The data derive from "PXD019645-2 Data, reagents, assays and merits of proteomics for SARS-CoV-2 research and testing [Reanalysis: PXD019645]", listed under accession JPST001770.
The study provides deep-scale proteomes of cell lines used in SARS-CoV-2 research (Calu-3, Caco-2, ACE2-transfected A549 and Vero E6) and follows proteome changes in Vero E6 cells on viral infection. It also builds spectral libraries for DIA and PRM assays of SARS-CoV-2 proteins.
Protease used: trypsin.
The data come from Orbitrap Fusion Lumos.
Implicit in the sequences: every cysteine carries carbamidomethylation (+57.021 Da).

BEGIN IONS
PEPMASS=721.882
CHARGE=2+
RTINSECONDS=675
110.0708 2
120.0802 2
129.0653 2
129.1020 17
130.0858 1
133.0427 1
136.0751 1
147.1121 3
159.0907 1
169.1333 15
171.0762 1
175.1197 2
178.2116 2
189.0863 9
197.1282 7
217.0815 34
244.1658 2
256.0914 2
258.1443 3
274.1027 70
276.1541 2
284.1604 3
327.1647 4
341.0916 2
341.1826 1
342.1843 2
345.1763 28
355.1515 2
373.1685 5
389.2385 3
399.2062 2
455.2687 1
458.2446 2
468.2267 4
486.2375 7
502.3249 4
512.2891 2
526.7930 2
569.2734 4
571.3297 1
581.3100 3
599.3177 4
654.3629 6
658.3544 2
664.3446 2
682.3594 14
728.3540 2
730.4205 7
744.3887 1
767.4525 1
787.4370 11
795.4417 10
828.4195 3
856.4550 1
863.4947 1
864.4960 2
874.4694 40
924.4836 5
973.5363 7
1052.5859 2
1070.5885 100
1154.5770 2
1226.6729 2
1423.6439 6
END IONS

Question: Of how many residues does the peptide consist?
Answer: 14 residues in total.

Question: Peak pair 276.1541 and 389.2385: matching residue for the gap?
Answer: With a residue mass of 113.0841, leucine or isoleucine (L/I) matches the gap of 113.0844.

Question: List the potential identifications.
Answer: SEGVPVSGPMLIEK (prob. 99%)

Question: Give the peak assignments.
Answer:
| m/z | ion |
|---|---|
| 129.1020 | y1-H2O |
| 130.0858 | y1-NH3 |
| 147.1121 | y1 |
| 169.1333 | int(VP-CO) |
| 189.0863 | a2 |
| 197.1282 | int(VP) |
| 217.0815 | b2 |
| 256.0914 | b3-H2O |
| 258.1443 | y2-H2O |
| 274.1027 | b3 |
| 276.1541 | y2 |
| 284.1604 | int(PVS) |
| 341.1826 | int(PVSG) |
| 342.1843 | int(PML) |
| 345.1763 | a4 |
| 373.1685 | b4 |
| 389.2385 | y3 |
| 399.2062 | int(GPML) |
| 455.2687 | int(PMLI) |
| 502.3249 | y4 |
| 526.7930 | y10-H2O^2+ |
| 569.2734 | int(PVSGPM) |
| 730.4205 | y6 |
| 787.4370 | y7 |
| 856.4550 | y8-H2O |
| 874.4694 | y8 |
| 973.5363 | y9 |
| 1052.5859 | y10-H2O |
| 1070.5885 | y10 |
| 1226.6729 | y12 |

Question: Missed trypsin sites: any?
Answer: None.

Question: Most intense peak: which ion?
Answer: The ion at m/z 1070.5885 is y10, corresponding to the last 10 residues (PVSGPMLIEK), charge 1+.